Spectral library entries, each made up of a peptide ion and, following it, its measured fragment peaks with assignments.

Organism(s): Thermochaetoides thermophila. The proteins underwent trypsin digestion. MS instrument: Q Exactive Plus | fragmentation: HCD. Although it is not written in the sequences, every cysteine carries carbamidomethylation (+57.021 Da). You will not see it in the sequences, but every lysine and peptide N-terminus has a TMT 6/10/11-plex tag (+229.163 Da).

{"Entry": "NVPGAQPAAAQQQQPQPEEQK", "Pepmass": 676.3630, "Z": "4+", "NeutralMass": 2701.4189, "peakList": [
  {"mz": 115.09, "intensity": 8},
  {"mz": 141.10, "intensity": 4, "ann": "internal PA-CO"},
  {"mz": 146.09, "intensity": 4},
  {"mz": 169.10, "intensity": 9, "ann": "internal PA"},
  {"mz": 173.46, "intensity": 12},
  {"mz": 173.47, "intensity": 11},
  {"mz": 198.12, "intensity": 6, "ann": "internal QP-CO"},
  {"mz": 199.11, "intensity": 6, "ann": "internal PE-CO"},
  {"mz": 200.10, "intensity": 4, "ann": "internal AQ"},
  {"mz": 226.12, "intensity": 25, "ann": "internal QP"},
  {"mz": 227.10, "intensity": 7, "ann": "internal PE"},
  {"mz": 230.17, "intensity": 9, "ann": "tag ion"},
  {"mz": 239.11, "intensity": 5},
  {"mz": 240.10, "intensity": 13},
  {"mz": 240.13, "intensity": 13, "ann": "internal PAA"},
  {"mz": 243.15, "intensity": 3},
  {"mz": 257.12, "intensity": 13, "ann": "internal QQ"},
  {"mz": 299.18, "intensity": 3},
  {"mz": 311.17, "intensity": 8, "ann": "internal PAAA"},
  {"mz": 334.70, "intensity": 9},
  {"mz": 343.21, "intensity": 3},
  {"mz": 344.21, "intensity": 11, "ann": "b1"},
  {"mz": 351.13, "intensity": 4},
  {"mz": 354.18, "intensity": 13, "ann": "internal QQP"},
  {"mz": 356.15, "intensity": 5, "ann": "internal PEE"},
  {"mz": 367.17, "intensity": 3},
  {"mz": 368.16, "intensity": 9},
  {"mz": 376.28, "intensity": 15, "ann": "y1"},
  {"mz": 385.18, "intensity": 6, "ann": "internal QQQ"},
  {"mz": 398.73, "intensity": 5},
  {"mz": 415.29, "intensity": 10, "ann": "a2"},
  {"mz": 430.24, "intensity": 20, "ann": "y5++"},
  {"mz": 439.23, "intensity": 8, "ann": "internal PAAAQ"},
  {"mz": 443.28, "intensity": 53, "ann": "b2"},
  {"mz": 447.26, "intensity": 6},
  {"mz": 473.33, "intensity": 4},
  {"mz": 482.78, "intensity": 4},
  {"mz": 504.33, "intensity": 15, "ann": "y2"},
  {"mz": 542.80, "intensity": 6, "ann": "y7++"},
  {"mz": 567.29, "intensity": 7, "ann": "internal PAAAQQ"},
  {"mz": 597.36, "intensity": 49, "ann": "b4"},
  {"mz": 615.37, "intensity": 4, "ann": "y3-H2O"},
  {"mz": 633.38, "intensity": 20, "ann": "y3"},
  {"mz": 640.40, "intensity": 11, "ann": "a5"},
  {"mz": 668.39, "intensity": 45, "ann": "b5"},
  {"mz": 685.42, "intensity": 5},
  {"mz": 695.35, "intensity": 9},
  {"mz": 712.37, "intensity": 5},
  {"mz": 762.42, "intensity": 8, "ann": "y4"},
  {"mz": 768.46, "intensity": 9, "ann": "a6"},
  {"mz": 796.45, "intensity": 72, "ann": "b6"},
  {"mz": 806.38, "intensity": 3},
  {"mz": 823.40, "intensity": 11},
  {"mz": 858.47, "intensity": 4},
  {"mz": 859.47, "intensity": 100, "ann": "y5"},
  {"mz": 964.54, "intensity": 5, "ann": "b8"},
  {"mz": 970.51, "intensity": 5, "ann": "y6-NH3"},
  {"mz": 987.53, "intensity": 3, "ann": "y6"},
  {"mz": 1035.58, "intensity": 7, "ann": "b9"},
  {"mz": 1049.54, "intensity": 3},
  {"mz": 1067.56, "intensity": 3, "ann": "y7-NH3"},
  {"mz": 1084.58, "intensity": 44, "ann": "y7"},
  {"mz": 1106.61, "intensity": 6, "ann": "b10"},
  {"mz": 1195.62, "intensity": 4, "ann": "y8-NH3"}
]}
Confidence: 0.99

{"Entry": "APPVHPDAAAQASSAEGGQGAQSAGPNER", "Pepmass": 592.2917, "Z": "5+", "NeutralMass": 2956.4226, "peakList": [
  {"mz": 101.07, "intensity": 7, "ann": "immonium Q"},
  {"mz": 110.07, "intensity": 16, "ann": "immonium H"},
  {"mz": 159.08, "intensity": 8, "ann": "internal AS"},
  {"mz": 173.47, "intensity": 9},
  {"mz": 175.12, "intensity": 13, "ann": "y1"},
  {"mz": 186.09, "intensity": 9, "ann": "internal GQ"},
  {"mz": 198.09, "intensity": 7},
  {"mz": 200.10, "intensity": 6, "ann": "internal AQ"},
  {"mz": 201.09, "intensity": 6, "ann": "internal AE"},
  {"mz": 228.10, "intensity": 5},
  {"mz": 230.17, "intensity": 6, "ann": "tag ion"},
  {"mz": 243.11, "intensity": 12, "ann": "internal GGQ"},
  {"mz": 252.10, "intensity": 5},
  {"mz": 258.13, "intensity": 9, "ann": "y4++"},
  {"mz": 269.12, "intensity": 7, "ann": "internal GPN"},
  {"mz": 284.12, "intensity": 7, "ann": "internal PDA"},
  {"mz": 286.64, "intensity": 5, "ann": "y5++"},
  {"mz": 301.21, "intensity": 12, "ann": "b1"},
  {"mz": 326.15, "intensity": 7},
  {"mz": 354.14, "intensity": 8},
  {"mz": 355.07, "intensity": 5},
  {"mz": 355.16, "intensity": 8, "ann": "internal PDAA"},
  {"mz": 366.22, "intensity": 13, "ann": "b5++"},
  {"mz": 376.28, "intensity": 6},
  {"mz": 411.16, "intensity": 8},
  {"mz": 418.20, "intensity": 5, "ann": "y3"},
  {"mz": 426.20, "intensity": 7, "ann": "internal PDAAA"},
  {"mz": 431.24, "intensity": 5, "ann": "internal PPVH"},
  {"mz": 472.26, "intensity": 19, "ann": "b7++"},
  {"mz": 473.33, "intensity": 16},
  {"mz": 493.78, "intensity": 5},
  {"mz": 507.78, "intensity": 33, "ann": "b8++"},
  {"mz": 515.26, "intensity": 27, "ann": "y4"},
  {"mz": 529.30, "intensity": 6},
  {"mz": 543.30, "intensity": 86, "ann": "b9++"},
  {"mz": 554.26, "intensity": 6, "ann": "internal PDAAAQ"},
  {"mz": 555.25, "intensity": 9, "ann": "y5-NH3"},
  {"mz": 564.82, "intensity": 6},
  {"mz": 566.39, "intensity": 6, "ann": "a4"},
  {"mz": 572.28, "intensity": 82, "ann": "y5"},
  {"mz": 578.32, "intensity": 5},
  {"mz": 578.82, "intensity": 100, "ann": "b10++"},
  {"mz": 587.33, "intensity": 33},
  {"mz": 594.38, "intensity": 27, "ann": "b4"},
  {"mz": 628.85, "intensity": 13},
  {"mz": 642.85, "intensity": 80, "ann": "b11++"},
  {"mz": 643.31, "intensity": 20},
  {"mz": 669.86, "intensity": 5, "ann": "b12-NH3++"},
  {"mz": 678.37, "intensity": 35, "ann": "b12++"},
  {"mz": 703.45, "intensity": 8, "ann": "a5"},
  {"mz": 712.34, "intensity": 5, "ann": "y7-H2O"},
  {"mz": 712.88, "intensity": 16, "ann": "b13-H2O++"},
  {"mz": 721.89, "intensity": 6, "ann": "b13++"},
  {"mz": 730.35, "intensity": 70, "ann": "y7"},
  {"mz": 731.44, "intensity": 42, "ann": "b5"},
  {"mz": 747.39, "intensity": 11},
  {"mz": 756.40, "intensity": 12, "ann": "b14-H2O++"},
  {"mz": 791.91, "intensity": 6, "ann": "b15-H2O++"},
  {"mz": 840.40, "intensity": 7, "ann": "y8-H2O"},
  {"mz": 841.38, "intensity": 16, "ann": "y8-NH3"},
  {"mz": 858.41, "intensity": 26, "ann": "y8"},
  {"mz": 865.45, "intensity": 5, "ann": "b16++"},
  {"mz": 929.45, "intensity": 7, "ann": "y9"},
  {"mz": 986.47, "intensity": 25, "ann": "y10"}
]}
Confidence: 0.99